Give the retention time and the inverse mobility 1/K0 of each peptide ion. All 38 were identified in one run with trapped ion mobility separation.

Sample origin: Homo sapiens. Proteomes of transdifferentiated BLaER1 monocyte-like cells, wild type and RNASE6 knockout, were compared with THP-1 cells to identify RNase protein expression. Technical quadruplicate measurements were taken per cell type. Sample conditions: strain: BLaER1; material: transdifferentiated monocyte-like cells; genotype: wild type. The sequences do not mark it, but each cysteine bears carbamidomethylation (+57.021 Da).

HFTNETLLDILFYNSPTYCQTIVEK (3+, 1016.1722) RT 90.3 min; 1/K0 = 1.029
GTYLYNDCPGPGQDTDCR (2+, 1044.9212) RT 34.8 min; 1/K0 = 1.153
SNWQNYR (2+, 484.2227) RT 15.8 min; 1/K0 = 0.804
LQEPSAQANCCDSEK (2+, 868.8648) RT 12.2 min; 1/K0 = 1.053
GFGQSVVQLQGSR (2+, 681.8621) RT 43.4 min; 1/K0 = 0.984
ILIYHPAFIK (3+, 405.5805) RT 56.6 min; 1/K0 = 0.789
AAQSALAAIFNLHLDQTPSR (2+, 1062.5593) RT 83.7 min; 1/K0 = 1.322
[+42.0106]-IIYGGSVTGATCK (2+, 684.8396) RT 56.4 min; 1/K0 = 0.972
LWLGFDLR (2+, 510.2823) RT 81.7 min; 1/K0 = 0.852
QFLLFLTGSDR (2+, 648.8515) RT 81.8 min; 1/K0 = 0.942
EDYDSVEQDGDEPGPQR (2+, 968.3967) RT 26.3 min; 1/K0 = 1.098
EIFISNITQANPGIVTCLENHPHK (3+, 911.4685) RT 73.3 min; 1/K0 = 1.011
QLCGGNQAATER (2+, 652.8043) RT 7.4 min; 1/K0 = 0.931
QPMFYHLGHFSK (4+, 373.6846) RT 38.6 min; 1/K0 = 0.738
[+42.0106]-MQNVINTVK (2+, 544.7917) RT 66.3 min; 1/K0 = 0.893
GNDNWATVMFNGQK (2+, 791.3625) RT 66.1 min; 1/K0 = 1.016
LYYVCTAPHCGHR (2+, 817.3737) RT 15.8 min; 1/K0 = 1.088
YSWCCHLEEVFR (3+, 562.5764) RT 67.9 min; 1/K0 = 0.850
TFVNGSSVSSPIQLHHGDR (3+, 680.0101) RT 37.5 min; 1/K0 = 0.887
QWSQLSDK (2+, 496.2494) RT 17.8 min; 1/K0 = 0.838
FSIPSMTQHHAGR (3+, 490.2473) RT 28.4 min; 1/K0 = 0.768
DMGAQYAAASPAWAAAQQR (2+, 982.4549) RT 59.3 min; 1/K0 = 1.132
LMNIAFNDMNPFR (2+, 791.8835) RT 84.1 min; 1/K0 = 1.038
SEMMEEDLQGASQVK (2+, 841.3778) RT 42.0 min; 1/K0 = 1.052
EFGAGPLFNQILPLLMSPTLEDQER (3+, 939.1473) RT 95.2 min; 1/K0 = 0.969
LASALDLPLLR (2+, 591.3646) RT 80.1 min; 1/K0 = 0.914
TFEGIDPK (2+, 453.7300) RT 25.0 min; 1/K0 = 0.787
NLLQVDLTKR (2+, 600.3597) RT 44.3 min; 1/K0 = 0.943
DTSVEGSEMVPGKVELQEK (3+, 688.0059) RT 46.0 min; 1/K0 = 0.961
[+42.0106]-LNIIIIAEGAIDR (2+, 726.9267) RT 94.0 min; 1/K0 = 0.997
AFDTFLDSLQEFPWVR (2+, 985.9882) RT 94.8 min; 1/K0 = 1.154
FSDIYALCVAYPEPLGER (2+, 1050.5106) RT 82.3 min; 1/K0 = 1.205
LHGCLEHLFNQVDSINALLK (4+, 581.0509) RT 83.1 min; 1/K0 = 0.859
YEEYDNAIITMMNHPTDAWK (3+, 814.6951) RT 79.8 min; 1/K0 = 0.948
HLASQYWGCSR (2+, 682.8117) RT 20.4 min; 1/K0 = 0.953
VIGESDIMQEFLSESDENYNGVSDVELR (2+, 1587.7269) RT 88.7 min; 1/K0 = 1.468
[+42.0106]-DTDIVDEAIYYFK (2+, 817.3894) RT 93.1 min; 1/K0 = 1.044
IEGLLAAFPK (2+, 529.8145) RT 70.7 min; 1/K0 = 0.899